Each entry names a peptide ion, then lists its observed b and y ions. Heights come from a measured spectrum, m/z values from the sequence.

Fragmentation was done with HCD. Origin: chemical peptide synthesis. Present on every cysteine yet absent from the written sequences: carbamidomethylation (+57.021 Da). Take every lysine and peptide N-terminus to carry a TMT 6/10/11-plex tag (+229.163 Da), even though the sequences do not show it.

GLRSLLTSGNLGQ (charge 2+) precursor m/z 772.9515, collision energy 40
#1 147.076 [280] (y1+)
#2 204.098 [280] (y2+)
#3 287.192 [40] (b1+)
#4 317.182 [30] (y3+)
#5 400.276 [60] (b2+)
#6 435.292 [60] (b6++)
#7 485.816 [80] (b7++)
#8 529.332 [110] (b8++)
#9 556.377 [60] (b3+)
#10 557.843 [290] (b9++)
#11 614.864 [1000] (b10++)
#12 643.409 [40] (b4+)
#13 671.406 [80] (b11++)
#14 699.917 [90] (b12++)
#15 756.493 [40] (b5+)
#16 869.577 [50] (b6+)
#17 970.625 [20] (b7+)
#18 1057.657 [30] (b8+)
#19 1114.678 [110] (b9+)
#20 1228.721 [300] (b10+)

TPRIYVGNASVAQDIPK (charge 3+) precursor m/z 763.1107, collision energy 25
#1 237.168 [50] (y2++)
#2 293.710 [10] (y3++)
#3 331.218 [30] (b1+)
#4 376.276 [70] (y1+)
#5 415.253 [30] (y5++)
#6 473.328 [1000] (y2+)
#7 565.830 [20] (b8++)
#8 586.413 [240] (y3+)
#9 601.348 [60] (b9++)
#10 636.361 [20] (y10++)
#11 644.864 [180] (b10++)
#12 694.398 [330] (b11++)
#13 701.440 [200] (y4+)
#14 729.917 [380] (b12++)
#15 793.946 [240] (b13++)
#16 829.498 [120] (y5+)
#17 851.460 [740] (b14++)
#18 852.480 [150] (y14++)
#19 900.535 [130] (y6+)
#20 908.002 [400] (b15++)
#21 956.528 [10] (b16++)
#22 979.057 [30] (y16++)
#23 999.604 [20] (y7+)
#24 1086.636 [10] (y8+)
#25 1288.721 [10] (b10+)
#26 1458.827 [10] (b12+)

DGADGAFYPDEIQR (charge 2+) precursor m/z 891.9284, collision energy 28
#1 175.119 [273] (y1+)
#2 345.197 [364] (b1+)
#3 416.262 [182] (y3+)
#4 473.256 [91] (b3+)
#5 545.304 [727] (y4+)
#6 588.283 [1000] (b4+)
#7 716.341 [182] (b6+)
#8 757.384 [182] (y6+)
#9 863.410 [364] (b7+)
#10 920.447 [91] (y7+)
#11 1026.473 [364] (b8+)
#12 1195.574 [455] (y10+)
#13 1238.553 [182] (b10+)
#14 1438.660 [91] (y13+)

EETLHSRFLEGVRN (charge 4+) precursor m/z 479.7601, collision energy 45
#1 133.061 [110] (y1+)
#2 289.162 [60] (y2+)
#3 359.213 [650] (b1+)
#4 361.531 [30] (b7+++)
#5 388.230 [40] (y3+)
#6 405.551 [30] (y10+++)
#7 420.227 [30] (b5++)
#8 445.252 [480] (y4+)
#9 463.743 [40] (b6++)
#10 488.255 [1000] (b2+)
#11 495.778 [30] (y8++)
#12 539.294 [360] (y9++)
#13 541.793 [70] (b7++)
#14 543.293 [20] (b12+++)
#15 574.294 [240] (y5+)
#16 589.303 [580] (b3+)
#17 607.823 [250] (y10++)
#18 615.327 [20] (b8++)
#19 664.365 [40] (y11++)
#20 687.378 [110] (y6+)
#21 702.387 [140] (b4+)
#22 834.447 [180] (y7+)
#23 926.478 [30] (b6+)

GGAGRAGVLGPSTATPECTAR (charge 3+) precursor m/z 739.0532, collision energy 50
#1 175.119 [1000] (y1+)
#2 246.156 [257] (y2+)
#3 287.192 [149] (b1+)
#4 314.690 [149] (b5++)
#5 344.213 [230] (b2+)
#6 347.204 [135] (y3+)
#7 350.209 [14] (b6++)
#8 367.169 [14] (y6++)
#9 378.719 [95] (b7++)
#10 415.250 [406] (b3+)
#11 428.254 [135] (b8++)
#12 453.211 [81] (y8++)
#13 472.272 [311] (b4+)
#14 484.796 [95] (b9++)
#15 507.234 [432] (y4+)
#16 513.306 [432] (b10++)
#17 561.833 [54] (b11++)
#18 605.349 [203] (b12++)
#19 628.373 [54] (b5+)
#20 636.277 [68] (y5+)
#21 655.873 [230] (b13++)
#22 691.391 [108] (b14++)
#23 733.330 [432] (y6+)
#24 741.915 [27] (b15++)
#25 756.431 [68] (b7+)
#26 834.377 [95] (y7+)
#27 855.500 [54] (b8+)
#28 905.415 [122] (y8+)
#29 968.584 [27] (b9+)
#30 1006.462 [95] (y9+)
#31 1025.605 [81] (b10+)
#32 1093.494 [81] (y10+)
#33 1190.547 [54] (y11+)
#34 1247.568 [95] (y12+)
#35 1360.653 [41] (y13+)

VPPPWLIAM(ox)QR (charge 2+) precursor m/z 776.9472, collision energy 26
#1 175.119 [10] (y1+)
#2 329.239 [1000] (b1+)
#3 426.291 [30] (b2+)
#4 515.779 [60] (y8++)
#5 521.250 [10] (y4+)
#6 564.305 [150] (y9++)
#7 612.832 [770] (y10++)
#8 634.334 [10] (y5+)
#9 747.418 [20] (y6+)
#10 1030.550 [40] (y8+)
#11 1032.644 [10] (b7+)
#12 1127.603 [50] (y9+)
#13 1224.656 [730] (y10+)

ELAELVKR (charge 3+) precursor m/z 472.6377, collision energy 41
#1 175.119 [710] (y1+)
#2 266.692 [40] (y2++)
#3 316.226 [30] (y3++)
#4 359.213 [450] (b1+)
#5 372.768 [400] (y4++)
#6 437.290 [20] (y5++)
#7 472.297 [540] (b2+)
#8 529.350 [280] (y7++)
#9 532.377 [40] (y2+)
#10 543.334 [610] (b3+)
#11 672.377 [1000] (b4+)
#12 744.529 [50] (y4+)
#13 785.461 [350] (b5+)
#14 873.572 [50] (y5+)
#15 884.529 [130] (b6+)
#16 944.609 [90] (y6+)
#17 1057.693 [50] (y7+)

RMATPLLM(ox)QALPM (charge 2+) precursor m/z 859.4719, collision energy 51
#1 247.111 [315] (y2+)
#2 386.271 [507] (b1+)
#3 450.270 [1000] (b6++)
#4 506.812 [329] (b7++)
#5 517.312 [123] (b2+)
#6 588.349 [151] (b3+)
#7 689.397 [178] (b4+)
#8 786.449 [137] (b5+)
#9 899.533 [534] (b6+)
#10 1012.617 [151] (b7+)

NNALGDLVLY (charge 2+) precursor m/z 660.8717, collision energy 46
#1 182.081 [50] (y1+)
#2 295.165 [20] (y2+)
#3 344.213 [70] (b1+)
#4 458.256 [210] (b2+)
#5 529.293 [340] (b3+)
#6 642.377 [110] (b4+)
#7 699.399 [60] (b5+)
#8 814.426 [1000] (b6+)
#9 927.510 [60] (b7+)

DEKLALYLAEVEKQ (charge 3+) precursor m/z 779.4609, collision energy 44
#1 147.076 [50] (y1+)
#2 345.197 [300] (b1+)
#3 416.252 [150] (b3++)
#4 472.794 [450] (b4++)
#5 474.240 [130] (b2+)
#6 504.334 [270] (y2+)
#7 508.313 [1000] (b5++)
#8 564.855 [660] (b6++)
#9 633.377 [220] (y3+)
#10 646.387 [390] (b7++)
#11 702.929 [160] (b8++)
#12 732.445 [120] (y4+)
#13 738.447 [70] (b9++)
#14 802.969 [60] (b10++)
#15 831.498 [100] (b3+)
#16 861.488 [100] (y5+)
#17 932.525 [120] (y6+)
#18 944.582 [100] (b4+)
#19 1015.619 [110] (b5+)
#20 1045.609 [50] (y7+)
#21 1128.703 [60] (b6+)
#22 1208.672 [30] (y8+)
#23 1291.766 [30] (b7+)
#24 1321.756 [30] (y9+)

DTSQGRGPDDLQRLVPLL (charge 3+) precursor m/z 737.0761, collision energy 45
#1 132.102 [30] (y1+)
#2 245.186 [140] (y2+)
#3 342.239 [150] (y3+)
#4 345.197 [410] (b1+)
#5 437.733 [170] (b6++)
#6 446.245 [170] (b2+)
#7 514.770 [20] (b8++)
#8 533.277 [180] (b3+)
#9 572.283 [340] (b9++)
#10 629.797 [1000] (b10++)
#11 661.335 [140] (b4+)
#12 686.339 [100] (b11++)
#13 718.357 [110] (b5+)
#14 750.368 [130] (b12++)
#15 838.551 [70] (y7+)
#16 933.016 [40] (y17++)
#17 951.635 [180] (y8+)
#18 1066.662 [90] (y9+)
#19 1278.742 [20] (y11+)
#20 1335.763 [50] (y12+)

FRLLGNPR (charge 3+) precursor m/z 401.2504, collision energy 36
#1 136.589 [10] (y2++)
#2 175.119 [600] (y1+)
#3 222.122 [20] (y4++)
#4 267.173 [400] (b2++)
#5 272.172 [310] (y2+)
#6 323.716 [50] (b3++)
#7 377.239 [220] (b1+)
#8 380.258 [40] (b4++)
#9 386.215 [120] (y3+)
#10 408.768 [230] (b5++)
#11 413.256 [80] (y7++)
#12 443.236 [1000] (y4+)
#13 465.790 [700] (b6++)
#14 533.340 [20] (b2+)
#15 556.320 [580] (y5+)
#16 669.404 [330] (y6+)
#17 816.529 [50] (b5+)
#18 930.572 [40] (b6+)

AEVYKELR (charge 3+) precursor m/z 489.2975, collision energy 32
#1 175.119 [250] (y1+)
#2 288.203 [680] (y2+)
#3 301.207 [30] (b1+)
#4 430.250 [80] (b2+)
#5 469.287 [20] (y5++)
#6 518.821 [80] (y6++)
#7 525.323 [210] (b5++)
#8 529.318 [70] (b3+)
#9 583.343 [30] (y7++)
#10 589.845 [1000] (b6++)
#11 646.387 [180] (b7++)

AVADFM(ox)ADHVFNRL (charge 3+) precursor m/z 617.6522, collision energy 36
#1 288.203 [20] (y2+)
#2 301.207 [100] (b1+)
#3 393.224 [240] (y6++)
#4 400.276 [130] (b2+)
#5 402.246 [70] (y3+)
#6 450.738 [60] (y7++)
#7 471.313 [130] (b3+)
#8 486.257 [50] (y8++)
#9 549.314 [600] (y4+)
#10 559.774 [20] (y9++)
#11 586.340 [1000] (b4+)
#12 602.287 [130] (b9++)
#13 633.308 [50] (y10++)
#14 648.383 [440] (y5+)
#15 651.821 [40] (b10++)
#16 733.408 [430] (b5+)
#17 785.442 [320] (y6+)
#18 880.444 [30] (b6+)
#19 900.469 [130] (y7+)
#20 951.481 [20] (b7+)
#21 971.506 [120] (y8+)
#22 1066.508 [90] (b8+)